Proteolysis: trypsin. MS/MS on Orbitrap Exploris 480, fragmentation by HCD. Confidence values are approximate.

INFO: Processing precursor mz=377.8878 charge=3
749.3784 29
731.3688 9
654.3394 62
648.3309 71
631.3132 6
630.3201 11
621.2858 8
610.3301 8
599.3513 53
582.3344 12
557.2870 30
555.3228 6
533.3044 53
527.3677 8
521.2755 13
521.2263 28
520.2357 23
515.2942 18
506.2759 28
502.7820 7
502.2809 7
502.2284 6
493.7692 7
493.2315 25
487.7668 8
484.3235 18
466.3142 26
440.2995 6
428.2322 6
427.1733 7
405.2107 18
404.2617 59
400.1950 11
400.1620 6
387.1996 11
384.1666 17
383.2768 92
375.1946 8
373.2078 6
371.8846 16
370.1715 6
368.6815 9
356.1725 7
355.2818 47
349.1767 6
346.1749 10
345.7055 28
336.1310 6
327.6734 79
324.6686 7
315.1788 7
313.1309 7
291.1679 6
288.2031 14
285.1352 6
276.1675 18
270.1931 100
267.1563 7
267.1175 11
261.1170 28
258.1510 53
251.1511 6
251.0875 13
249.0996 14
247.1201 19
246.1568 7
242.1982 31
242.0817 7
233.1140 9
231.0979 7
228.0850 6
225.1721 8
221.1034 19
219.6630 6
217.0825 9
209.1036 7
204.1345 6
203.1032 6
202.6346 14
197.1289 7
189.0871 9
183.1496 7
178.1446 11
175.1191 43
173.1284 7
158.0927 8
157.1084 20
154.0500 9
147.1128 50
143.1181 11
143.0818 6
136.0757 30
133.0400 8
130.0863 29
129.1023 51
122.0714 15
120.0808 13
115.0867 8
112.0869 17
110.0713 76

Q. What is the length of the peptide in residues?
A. Residues: 9.

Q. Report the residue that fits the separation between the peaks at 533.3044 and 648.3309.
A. The gap comes to 115.0265. The residue that fits is aspartate (D), residue mass 115.0269.

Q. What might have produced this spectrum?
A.
#1 RIITDETRK - 99%

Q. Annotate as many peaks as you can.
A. [(112.0869, "imm. R-NH3"), (129.1023, "y_1-H2O"), (130.0863, "y_1-NH3"), (147.1128, "y_1"), (189.0871, "int TD-CO"), (202.6346, "y_3++"), (203.1032, "int ET-CO"), (217.0825, "int TD"), (231.0979, "int ET"), (242.1982, "a_2"), (258.1510, "y_4-H2O++"), (267.1563, "y_4++"), (270.1931, "b_2"), (324.6686, "y_5++"), (355.2818, "a_3"), (371.8846, "parent-H2O+++"), (375.1946, "y_6++"), (383.2768, "b_3"), (387.1996, "int ETR"), (404.2617, "y_3"), (466.3142, "b_4-H2O"), (484.3235, "b_4"), (502.2284, "int DETR"), (515.2942, "y_4-H2O"), (533.3044, "y_4"), (599.3513, "b_5"), (630.3201, "y_5-H2O"), (648.3309, "y_5"), (731.3688, "y_6-H2O"), (749.3784, "y_6")]